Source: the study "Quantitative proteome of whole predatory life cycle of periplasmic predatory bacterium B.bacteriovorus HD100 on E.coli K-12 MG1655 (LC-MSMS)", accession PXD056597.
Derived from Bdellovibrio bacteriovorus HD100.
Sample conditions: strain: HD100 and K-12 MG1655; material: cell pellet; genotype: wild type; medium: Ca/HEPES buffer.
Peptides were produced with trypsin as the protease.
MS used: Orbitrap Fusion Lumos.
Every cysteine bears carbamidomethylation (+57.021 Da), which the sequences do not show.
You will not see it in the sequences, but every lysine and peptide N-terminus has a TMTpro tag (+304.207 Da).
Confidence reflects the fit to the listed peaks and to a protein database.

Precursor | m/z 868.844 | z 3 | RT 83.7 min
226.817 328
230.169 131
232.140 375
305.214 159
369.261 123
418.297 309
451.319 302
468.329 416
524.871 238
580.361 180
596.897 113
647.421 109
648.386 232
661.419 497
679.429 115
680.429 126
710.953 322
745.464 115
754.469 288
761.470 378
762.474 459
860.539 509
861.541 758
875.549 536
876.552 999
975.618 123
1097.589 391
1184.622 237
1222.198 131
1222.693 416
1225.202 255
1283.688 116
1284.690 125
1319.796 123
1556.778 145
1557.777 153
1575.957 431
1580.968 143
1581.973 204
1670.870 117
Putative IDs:
- KVVLGSEVSPIANIIEDGR (fairly high)
Molecular formula: C103[13C]14H200N26[15N]4O35
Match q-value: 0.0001
Protein's organism: Bdellovibrio bacteriovorus
Measured neutral mass: 2603.510 Da
Residues the ladder does not order: G5-S6, P10-D17, G18-R19
Peak identities: y2 (232.140); y10 (1097.589); y11 (1184.622); y12 (1283.688); y15 (1556.778); b1++ (369.261); b3++ (468.329); b4++ (524.871); b6++ (596.897); b7++ (661.419); b8++ (710.953); b9++ (754.469); b9-H2O++ (745.464); intact tag (305.214); y12 isotope (1284.690); y15 isotope (1557.777)
Looks chimeric with: LTELVPVVEK (2+), giving y1 (451.319); y2 (580.361); b3 (648.386); y3 (679.429); b4 (761.470); b5 (860.539); y5 (875.549)